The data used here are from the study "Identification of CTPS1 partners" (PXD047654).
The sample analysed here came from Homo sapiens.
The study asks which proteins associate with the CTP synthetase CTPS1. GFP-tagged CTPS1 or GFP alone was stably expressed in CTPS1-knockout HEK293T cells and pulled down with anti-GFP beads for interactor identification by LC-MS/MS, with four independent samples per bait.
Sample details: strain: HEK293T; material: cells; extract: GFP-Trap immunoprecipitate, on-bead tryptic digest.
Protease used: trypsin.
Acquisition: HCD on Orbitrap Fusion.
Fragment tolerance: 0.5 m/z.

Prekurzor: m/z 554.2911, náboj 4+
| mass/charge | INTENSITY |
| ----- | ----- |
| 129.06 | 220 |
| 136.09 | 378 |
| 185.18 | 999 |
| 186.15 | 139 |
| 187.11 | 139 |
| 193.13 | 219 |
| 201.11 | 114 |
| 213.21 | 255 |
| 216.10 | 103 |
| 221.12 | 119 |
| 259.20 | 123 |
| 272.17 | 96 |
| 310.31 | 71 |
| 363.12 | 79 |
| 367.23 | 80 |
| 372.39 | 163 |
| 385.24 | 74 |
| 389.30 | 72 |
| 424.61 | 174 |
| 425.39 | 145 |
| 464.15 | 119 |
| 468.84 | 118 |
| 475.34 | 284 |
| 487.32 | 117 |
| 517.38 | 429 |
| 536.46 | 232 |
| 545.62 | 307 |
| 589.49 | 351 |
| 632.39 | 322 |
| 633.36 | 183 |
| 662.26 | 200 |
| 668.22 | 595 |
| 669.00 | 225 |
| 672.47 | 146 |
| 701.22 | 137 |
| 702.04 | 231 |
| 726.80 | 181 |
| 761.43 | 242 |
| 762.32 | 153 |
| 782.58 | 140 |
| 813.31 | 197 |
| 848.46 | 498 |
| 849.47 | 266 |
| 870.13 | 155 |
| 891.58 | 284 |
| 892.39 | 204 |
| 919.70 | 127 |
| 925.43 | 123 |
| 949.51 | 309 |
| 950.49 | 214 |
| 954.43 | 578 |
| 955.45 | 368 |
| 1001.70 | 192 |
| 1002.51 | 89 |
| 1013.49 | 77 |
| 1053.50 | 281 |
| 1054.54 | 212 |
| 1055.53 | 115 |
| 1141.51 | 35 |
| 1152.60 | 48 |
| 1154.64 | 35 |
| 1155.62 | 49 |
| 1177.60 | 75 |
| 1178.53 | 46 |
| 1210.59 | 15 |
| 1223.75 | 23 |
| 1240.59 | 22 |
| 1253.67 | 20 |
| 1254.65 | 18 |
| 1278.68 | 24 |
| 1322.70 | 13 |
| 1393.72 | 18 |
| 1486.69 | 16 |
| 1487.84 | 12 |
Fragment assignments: 185.18 a(2), 668.22 y(17)+++, 848.46 y(7), 517.38 y(4), 136.09 imm. Y, 632.39 y(5), 949.51 y(8), 475.34 y(8)++, 213.21 b(2), 761.43 y(6), 129.06 y(1)-H2O, 950.49 y(8) 13C, 1001.70 y(17)++, 762.32 y(6) 13C, 782.58 y(13)-H2O++, 701.22 y(18)+++, 259.20 y(4)++, 468.84 b(8)++, 1278.68 y(11)
Candidates: {"LVGYTVRFDDVTSEDTRIK": "confident"}
Modified residues: none
Calculated mass: 2213.1328 Da
Mass error: +1.1 ppm
Matched intensity: 43%
Bond coverage: 8 of 18
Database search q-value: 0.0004
Neutral mass: 2213.135 Da
Order not fixed by the main ion series: G3-F8, D9-V11, T16-K19